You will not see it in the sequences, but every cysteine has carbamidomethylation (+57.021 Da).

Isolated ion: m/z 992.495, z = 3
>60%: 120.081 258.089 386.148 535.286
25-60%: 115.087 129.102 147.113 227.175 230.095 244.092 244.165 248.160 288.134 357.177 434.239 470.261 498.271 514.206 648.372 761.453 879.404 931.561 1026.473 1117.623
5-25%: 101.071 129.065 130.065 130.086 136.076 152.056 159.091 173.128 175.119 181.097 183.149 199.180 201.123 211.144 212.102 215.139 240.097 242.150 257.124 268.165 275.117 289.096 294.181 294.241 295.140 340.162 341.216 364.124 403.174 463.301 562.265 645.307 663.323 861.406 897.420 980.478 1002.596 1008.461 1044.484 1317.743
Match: M(ox)PLGFTFSFPCQQTSLDAGILITWTK - 99%
Modified residues: oxidation on M1; Elemental formula: C137H207N31O39S2; Monoisotopic mass: 2974.4609 Da; Matched intensity: 60%; Source protein: Hexokinase-1 (HK1, P19367); Precursor neutral mass: 2974.463 Da; Order not fixed by the main ion series: M1-F5, T6-S8, P10-T14, S15-L16, G19-I20
Fragment assignments:
147.113,y1
248.160,y2
434.239,y3
535.286,y4
648.372,y5
761.453,y6
931.561,y8
1002.596,y9
1117.623,y10
1317.743,y12
562.265,b5
897.420,b8
1044.484,b9
129.102,y1-H2O
130.086,y1-NH3
181.097,b2-CH4SO
294.181,b3-CH4SO
498.271,b5-CH4SO
645.307,b6-H2O
879.404,b8-H2O
1026.473,b9-H2O
242.150,internal-AGI
244.092,internal-DAG
268.165,internal-PLG
357.177,internal-LDAG
386.148,internal-PCQ
514.206,internal-PCQQ
101.071,Imm-Q
120.081,Imm-F
159.091,Imm-W

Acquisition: The sample was taken from Homo sapiens. Experimental condition: material: peripheral blood mononuclear cells; treatment: inflammatory stimulation; extract: nuclear proteins; method: Q Exactive LC-MS/MS. Protein digestion was performed with trypsin. Acquired with HCD fragmentation.